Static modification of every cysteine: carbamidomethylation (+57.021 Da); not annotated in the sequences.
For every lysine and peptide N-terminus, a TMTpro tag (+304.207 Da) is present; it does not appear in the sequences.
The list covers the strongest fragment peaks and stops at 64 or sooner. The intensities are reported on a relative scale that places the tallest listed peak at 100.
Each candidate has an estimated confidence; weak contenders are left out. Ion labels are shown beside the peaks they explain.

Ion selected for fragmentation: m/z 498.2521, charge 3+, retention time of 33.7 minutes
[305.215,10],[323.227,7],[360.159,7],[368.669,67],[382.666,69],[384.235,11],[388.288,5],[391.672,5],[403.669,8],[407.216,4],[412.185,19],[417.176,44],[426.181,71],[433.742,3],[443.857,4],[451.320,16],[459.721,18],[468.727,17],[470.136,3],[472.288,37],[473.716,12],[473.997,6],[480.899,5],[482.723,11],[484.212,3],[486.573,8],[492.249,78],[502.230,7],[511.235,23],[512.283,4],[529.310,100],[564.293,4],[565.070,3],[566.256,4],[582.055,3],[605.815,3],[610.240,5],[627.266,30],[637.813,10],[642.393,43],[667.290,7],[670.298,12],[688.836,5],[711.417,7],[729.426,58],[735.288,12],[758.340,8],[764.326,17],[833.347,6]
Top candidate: not identified
Measured neutral mass: 1491.734 Da

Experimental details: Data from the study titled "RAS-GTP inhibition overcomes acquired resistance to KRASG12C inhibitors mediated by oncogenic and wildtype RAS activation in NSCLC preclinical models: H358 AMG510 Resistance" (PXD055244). The analysed material came from Homo sapiens. The study examines how non-small cell lung cancer cells acquire resistance to the KRAS G12C inhibitor AMG510 (sotorasib). Parental and AMG510-resistant H358 cells, each untreated or treated with AMG510 in triplicate, were multiplexed with TMT. They were profiled for protein expression, global phosphorylation (IMAC) and tyrosine phosphorylation. Sample conditions: strain: NCI-H358; material: cells; mixed: parental and AMG510-resistant cells, untreated or AMG510-treated, 3 replicates each. The sample was digested using trypsin. Recorded on Q Exactive.